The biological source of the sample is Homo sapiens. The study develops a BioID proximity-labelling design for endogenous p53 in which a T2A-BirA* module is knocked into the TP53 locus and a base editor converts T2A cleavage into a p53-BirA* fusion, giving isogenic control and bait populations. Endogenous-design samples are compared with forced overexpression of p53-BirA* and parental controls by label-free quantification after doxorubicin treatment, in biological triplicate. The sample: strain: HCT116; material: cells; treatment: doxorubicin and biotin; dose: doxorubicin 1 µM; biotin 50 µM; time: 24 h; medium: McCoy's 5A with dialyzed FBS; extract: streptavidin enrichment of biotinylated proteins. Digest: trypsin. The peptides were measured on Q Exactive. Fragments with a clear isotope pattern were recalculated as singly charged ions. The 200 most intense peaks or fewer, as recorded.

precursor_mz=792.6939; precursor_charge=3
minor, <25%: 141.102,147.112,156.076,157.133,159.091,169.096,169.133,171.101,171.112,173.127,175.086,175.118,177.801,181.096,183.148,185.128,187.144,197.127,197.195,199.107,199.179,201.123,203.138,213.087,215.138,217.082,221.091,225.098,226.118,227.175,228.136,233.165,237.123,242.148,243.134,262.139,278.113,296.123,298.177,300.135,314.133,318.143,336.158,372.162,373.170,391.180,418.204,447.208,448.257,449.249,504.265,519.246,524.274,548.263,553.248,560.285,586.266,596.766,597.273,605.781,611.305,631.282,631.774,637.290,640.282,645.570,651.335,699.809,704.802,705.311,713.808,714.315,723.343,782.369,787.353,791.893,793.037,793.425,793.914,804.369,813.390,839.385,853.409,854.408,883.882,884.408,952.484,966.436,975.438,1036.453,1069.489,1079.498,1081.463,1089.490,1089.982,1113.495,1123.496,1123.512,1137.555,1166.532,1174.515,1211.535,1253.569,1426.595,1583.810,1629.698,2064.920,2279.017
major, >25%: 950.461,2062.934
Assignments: y1 (147.112), y2 (262.139), y3 (391.180), y4 (504.265), y5 (651.335), y6 (782.369), y7 (853.409), y8 (950.461), y9 (1079.498), y10 (1166.532), y11 (1253.569), y19 (2062.934), y20++ (1089.490), y21 (2279.017), b2 (199.107), b3 (314.133), b5 (524.274), b6 (611.305), b8++ (418.204), b10 (1036.453), b11 (1123.496), b12++ (605.781), b14 (1426.595), b14++ (713.808), y3-H2O (373.170), b2-H2O (181.096), b3-H2O (296.123), b11-H2O++ (553.248), b12-H2O++ (596.766), b13-H2O++ (640.282), b14-H2O++ (704.802), a2 (171.112), int(PA-CO) (141.102), int(PA) (169.096), int(LS-CO) (173.127), int(LS) (201.123), int(DP) (213.087), int(IE-CO) (215.138), int(TD) (217.082), int(SH) (225.098), int(IE) (243.134), int(PLS) (298.177), int(PAM) (300.135), int(PAMF) (447.208), int(PAMFI) (560.285), b12-H2O++ isotope (597.273), b14++ isotope (714.315), y7 isotope (854.408), y20++ isotope (1089.982)
Leading candidate: PTDPLSHSSNSSSEPAMFIEDK
ID confidence: 0.99
Formula: C100H154N26O39S
Calculated monoisotopic mass: 2375.0587 Da
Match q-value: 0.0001
Protein match: ATPase WRNIP1 (WRNIP1, Q96S55)
Species: Homo sapiens
Precursor neutral mass: 2375.060 Da